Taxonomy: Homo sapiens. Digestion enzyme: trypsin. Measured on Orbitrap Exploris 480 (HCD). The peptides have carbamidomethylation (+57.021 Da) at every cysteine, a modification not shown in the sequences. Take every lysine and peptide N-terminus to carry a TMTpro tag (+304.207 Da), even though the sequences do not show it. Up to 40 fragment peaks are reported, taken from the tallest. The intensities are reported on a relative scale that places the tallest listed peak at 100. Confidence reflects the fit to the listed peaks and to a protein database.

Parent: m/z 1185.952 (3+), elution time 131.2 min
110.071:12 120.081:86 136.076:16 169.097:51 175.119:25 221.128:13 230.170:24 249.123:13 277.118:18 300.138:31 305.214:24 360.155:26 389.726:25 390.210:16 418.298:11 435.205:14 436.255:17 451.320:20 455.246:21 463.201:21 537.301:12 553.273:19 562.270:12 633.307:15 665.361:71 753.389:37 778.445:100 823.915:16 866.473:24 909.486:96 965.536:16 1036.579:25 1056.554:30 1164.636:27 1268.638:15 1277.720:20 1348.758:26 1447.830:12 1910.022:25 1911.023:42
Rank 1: MTQIMFETFNVPAMYVAIQAVLSLYASGR
Assignment confidence: secure
Lower-ranked matches: none in contention
PTMs: only the fixed ones
Theoretical neutral mass: 3554.8300 Da
Intensity explained: 85%
Backbone bonds with an ion: 18 of 28
Observed mass: 3554.834 Da
Stretches of unproven order: E7-V11, P12-Y15, S23-L24, A26-G28
What each peak is: 175.119 is y1, 390.210 is y4, 553.273 is y5, 753.389 is y7, 866.473 is y8, 965.536 is y9, 1036.579 is y10, 1164.636 is y11, 1277.720 is y12, 1348.758 is y13, 1447.830 is y14, 1910.022 is y18, 436.255 is b1, 537.301 is b2, 665.361 is b3, 778.445 is b4, 909.486 is b5, 1056.554 is b6, 1268.638 is b8-18, 169.097 is int PA, 221.128 is int TF-28, 249.123 is int TF, 277.118 is int FE, 300.138 is int PAM, 463.201 is int PAMY, 562.270 is int PAMYV, 633.307 is int PAMYVA, 120.081 is imm F, 136.076 is imm Y, 305.214 is intact tag, 1911.023 is y18 13C